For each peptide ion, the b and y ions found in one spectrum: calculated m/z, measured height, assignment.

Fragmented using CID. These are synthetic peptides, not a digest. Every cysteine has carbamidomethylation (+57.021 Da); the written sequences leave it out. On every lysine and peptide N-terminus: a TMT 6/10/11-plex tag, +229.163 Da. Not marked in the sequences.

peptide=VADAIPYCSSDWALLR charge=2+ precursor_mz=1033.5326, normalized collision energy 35
{329.239, 6}[b1] {400.276, 6}[b2] {401.287, 2}[y3] {472.324, 2}[y4] {515.303, 79}[b3] {586.340, 57}[b4]
{658.404, 47}[y5] {684.324, 2}[y11++] {699.424, 68}[b5] {773.430, 1}[y6] {796.477, 2}[b6] {860.462, 2}[y7]
{869.417, 3}[y15++] {947.495, 5}[y8] {959.540, 4}[b7] {1107.525, 3}[y9] {1119.571, 2}[b8] {1270.589, 3}[y10]
{1367.641, 100}[y11] {1408.662, 20}[b11] {1480.725, 8}[y12] {1551.762, 31}[y13] {1665.778, 2}[b13] {1666.789, 5}[y14]
{1737.827, 8}[y15] {1891.946, 3}[b15]

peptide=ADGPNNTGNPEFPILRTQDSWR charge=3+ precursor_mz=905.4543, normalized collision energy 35
{301.207, 2}[b1] {416.234, 32}[b2] {448.230, 46}[y3] {473.256, 5}[b3] {474.736, 1}[y7++] {563.257, 2}[y4]
{587.820, 1}[y9++] {636.346, 4}[y10++] {684.351, 3}[b5] {691.316, 1}[y5] {709.881, 43}[y11++] {774.402, 3}[y12++]
{792.363, 4}[y6] {798.394, 6}[b6] {822.928, 13}[y13++] {879.950, 4}[y14++] {899.442, 3}[b7] {956.464, 3}[b8]
{958.984, 4}[y16++] {962.000, 5}[b16++] {1012.524, 2}[b17++] {1016.006, 2}[y17++] {1070.506, 13}[b9] {1073.027, 4}[y18++]
{1076.553, 1}[b18++] {1121.554, 5}[y19++] {1134.066, 100}[b19++] {1150.064, 80}[y20++] {1167.559, 1}[b10] {1177.582, 1}[b20++]
{1207.578, 9}[y21++] {1270.622, 8}[b21++] {1271.686, 9}[y10] {1296.602, 13}[b11] {1443.670, 4}[b12] {1653.807, 2}[b14]

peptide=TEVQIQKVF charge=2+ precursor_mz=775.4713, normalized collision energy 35
{331.218, 5}[b1] {432.281, 4}[y5++] {460.260, 21}[b2] {559.329, 14}[b3] {622.413, 13}[y3] {643.398, 88}[b7++]
{687.387, 23}[b4] {692.932, 100}[b8++] {750.471, 16}[y4] {800.472, 14}[b5] {863.555, 13}[y5] {928.530, 12}[b6]
{991.614, 16}[y6] {1090.682, 17}[y7] {1219.725, 8}[y8]

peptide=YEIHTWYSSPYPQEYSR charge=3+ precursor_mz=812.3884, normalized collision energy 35
{262.151, 1}[y2] {386.713, 8}[b4++] {390.188, 3}[y6++] {393.234, 2}[b1] {425.214, 4}[y3] {437.237, 28}[b5++]
{471.719, 3}[y7++] {520.246, 8}[y8++] {522.276, 27}[b2] {530.277, 34}[b6++] {554.257, 4}[y4] {563.762, 4}[y9++]
{607.278, 4}[y10++] {611.808, 33}[b7++] {635.360, 14}[b3] {655.324, 19}[b8++] {682.315, 5}[y5] {688.810, 3}[y11++]
{698.840, 19}[b9++] {747.367, 10}[b10++] {772.419, 25}[b4] {779.368, 88}[y6] {781.849, 13}[y12++] {828.898, 12}[b11++]
{832.373, 3}[y13++] {873.467, 12}[b5] {877.425, 2}[b12++] {900.902, 2}[y14++] {941.454, 3}[b13++] {942.432, 11}[y7]
{957.444, 16}[y15++] {1005.975, 5}[b14++] {1021.966, 3}[y16++] {1039.484, 100}[y8] {1059.546, 3}[b6] {1087.507, 8}[b15++]
{1126.516, 31}[y9] {1131.023, 7}[b16++] {1213.548, 39}[y10] {1222.609, 2}[b7] {1309.641, 2}[b8] {1376.612, 21}[y11]
{1396.673, 3}[b9] {1562.691, 5}[y12] {1656.790, 1}[b11] {1663.739, 1}[y13]

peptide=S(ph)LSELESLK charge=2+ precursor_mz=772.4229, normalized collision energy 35
{376.276, 65}[y1] {397.169, 22}[b1] {489.360, 26}[y2] {510.253, 3}[b2] {576.392, 100}[y3] {597.285, 1}[b3]
{705.434, 72}[y4] {726.327, 35}[b4] {818.518, 77}[y5] {839.411, 21}[b5] {947.561, 35}[y6] {968.454, 51}[b6]
{1034.593, 63}[y7] {1055.486, 6}[b7] {1147.677, 49}[y8] {1168.570, 6}[b8]

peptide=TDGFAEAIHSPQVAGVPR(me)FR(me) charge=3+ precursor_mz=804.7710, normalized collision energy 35
{253.664, 4}[y3++] {302.190, 4}[y4++] {331.218, 6}[b1] {336.203, 3}[y2] {351.724, 3}[y5++] {380.235, 2}[y6++]
{415.753, 6}[y7++] {446.245, 35}[b2] {465.288, 5}[y8++] {503.266, 10}[b3] {506.320, 9}[y3] {529.317, 14}[y9++]
{577.843, 25}[y10++] {586.301, 44}[b9++] {603.373, 21}[y4] {621.359, 29}[y11++] {629.817, 60}[b10++] {650.335, 24}[b4]
{678.343, 12}[b11++] {689.889, 18}[y12++] {702.441, 20}[y5] {721.372, 32}[b5] {742.373, 50}[b12++] {746.431, 28}[y13++]
{759.462, 39}[y6] {781.949, 100}[y14++] {791.907, 19}[b13++] {827.425, 11}[b14++] {830.500, 17}[y7] {846.471, 27}[y15++]
{850.414, 40}[b6] {855.936, 20}[b15++] {881.989, 13}[y16++] {905.470, 21}[b16++] {921.452, 61}[b7] {929.568, 11}[y8]
{953.997, 13}[b17++] {955.523, 11}[y17++] {984.034, 67}[y18++] {1034.536, 79}[b8] {1039.055, 10}[b18++] {1041.548, 26}[y19++]
{1057.626, 5}[y9] {1112.589, 29}[b19++] {1154.679, 32}[y10] {1171.594, 20}[b9] {1241.711, 13}[y11] {1258.627, 16}[b10]
{1378.770, 6}[y12]

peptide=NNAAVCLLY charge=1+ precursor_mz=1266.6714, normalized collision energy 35
{458.256, 5}[b2] {529.293, 11}[b3] {600.330, 21}[b4] {699.399, 29}[b5] {859.429, 29}[b6] {972.513, 53}[b7]
{1085.598, 100}[b8]

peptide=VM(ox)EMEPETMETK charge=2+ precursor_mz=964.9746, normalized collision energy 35
{329.239, 9}[b1] {376.276, 9}[y1] {476.274, 4}[b2] {477.323, 21}[y2] {605.317, 12}[b3] {606.366, 13}[y3]
{736.357, 10}[b4] {737.406, 10}[y4] {800.859, 4}[y11++] {838.454, 21}[y5] {865.400, 43}[b5] {1064.550, 100}[y7]
{1091.495, 8}[b7] {1192.543, 4}[b8] {1193.592, 18}[y8] {1323.583, 3}[b9] {1324.633, 23}[y9] {1452.626, 13}[b10]
{1453.675, 12}[y10] {1553.673, 4}[b11] {1600.711, 6}[y11]

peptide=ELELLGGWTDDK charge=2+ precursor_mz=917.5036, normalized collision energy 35
{359.213, 24}[b1] {376.276, 63}[y1] {472.297, 17}[b2] {491.303, 49}[y2] {560.795, 1}[y8++] {601.339, 73}[b3]
{606.330, 10}[y3] {681.859, 1}[y10++] {707.377, 20}[y4] {714.424, 78}[b4] {738.401, 3}[y11++] {827.508, 77}[b5]
{884.529, 67}[b6] {893.457, 20}[y5] {941.551, 15}[b7] {950.478, 34}[y6] {1007.500, 100}[y7] {1120.584, 45}[y8]
{1127.630, 16}[b8] {1228.677, 7}[b9] {1233.668, 37}[y9] {1343.704, 42}[b10] {1362.710, 11}[y10] {1458.731, 45}[b11]
{1475.794, 13}[y11]

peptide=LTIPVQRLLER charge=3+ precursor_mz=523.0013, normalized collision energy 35
{175.119, 14}[y1] {304.162, 1}[y2] {343.254, 5}[b1] {417.246, 3}[y3] {444.302, 9}[b2] {505.809, 8}[y8++]
{530.330, 5}[y4] {557.386, 21}[b3] {562.351, 2}[y9++] {575.879, 3}[b8++] {612.875, 11}[y10++] {632.421, 12}[b9++]
{696.942, 100}[b10++] {753.507, 5}[b5] {881.566, 1}[b6]

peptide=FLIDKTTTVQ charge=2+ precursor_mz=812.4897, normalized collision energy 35
{377.239, 13}[b1] {490.323, 19}[b2] {511.290, 3}[y7++] {538.349, 14}[b5++] {549.288, 2}[y5] {567.832, 3}[y8++]
{588.873, 13}[b6++] {603.407, 13}[b3] {624.374, 2}[y9++] {639.397, 29}[b7++] {689.921, 63}[b8++] {718.434, 78}[b4]
{739.455, 100}[b9++] {906.546, 45}[y6] {1021.573, 18}[y7] {1075.692, 2}[b5] {1134.657, 8}[y8] {1176.739, 3}[b6]
{1247.741, 11}[y9] {1277.787, 3}[b7] {1378.835, 2}[b8] {1477.903, 4}[b9]

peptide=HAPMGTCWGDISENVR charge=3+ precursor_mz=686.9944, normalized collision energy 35
{259.140, 2}[y4++] {268.163, 4}[b3++] {274.187, 4}[y2] {333.683, 6}[b4++] {359.198, 8}[y6++] {362.194, 7}[b5++]
{367.229, 8}[b1] {388.230, 8}[y3] {412.718, 11}[b6++] {416.712, 1}[y7++] {438.266, 48}[b2] {445.222, 4}[y8++]
{492.733, 33}[b7++] {517.273, 22}[y4] {535.319, 5}[b3] {538.262, 15}[y9++] {585.773, 26}[b8++] {604.305, 85}[y5]
{614.284, 26}[b9++] {618.277, 22}[y10++] {666.359, 56}[b4] {668.801, 31}[y11++] {671.797, 71}[b10++] {717.389, 38}[y6]
{723.381, 11}[b5] {728.339, 51}[b11++] {762.832, 12}[y13++] {771.855, 28}[b12++] {811.359, 19}[y14++] {824.429, 24}[b6]
{832.416, 41}[y7] {836.376, 13}[b13++] {846.877, 15}[y15++] {889.437, 100}[y8] {893.398, 21}[b14++] {942.932, 25}[b15++]
{984.459, 24}[b7] {1075.517, 38}[y9] {1170.539, 1}[b8] {1227.560, 1}[b9] {1235.547, 5}[y10] {1342.587, 1}[b10]
{1393.616, 2}[y12]

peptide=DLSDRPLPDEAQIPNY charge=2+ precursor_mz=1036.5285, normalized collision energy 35
{345.197, 4}[b1] {393.177, 20}[y3] {458.281, 2}[b2] {506.261, 3}[y4] {545.313, 1}[b3] {619.833, 14}[b9++]
{660.340, 24}[b4] {684.354, 4}[b10++] {719.872, 3}[b11++] {783.902, 65}[b12++] {816.441, 6}[b5] {834.399, 3}[y7]
{840.444, 100}[b13++] {864.434, 2}[y15++] {888.970, 6}[b14++] {945.992, 10}[b15++] {1026.578, 5}[b7] {1238.658, 24}[b9]
{1256.616, 2}[y11] {1367.700, 7}[b10] {1412.717, 23}[y12] {1438.738, 5}[b11] {1527.744, 1}[y13] {1566.796, 12}[b12]
{1614.776, 3}[y14] {1679.880, 58}[b13] {1727.860, 7}[y15]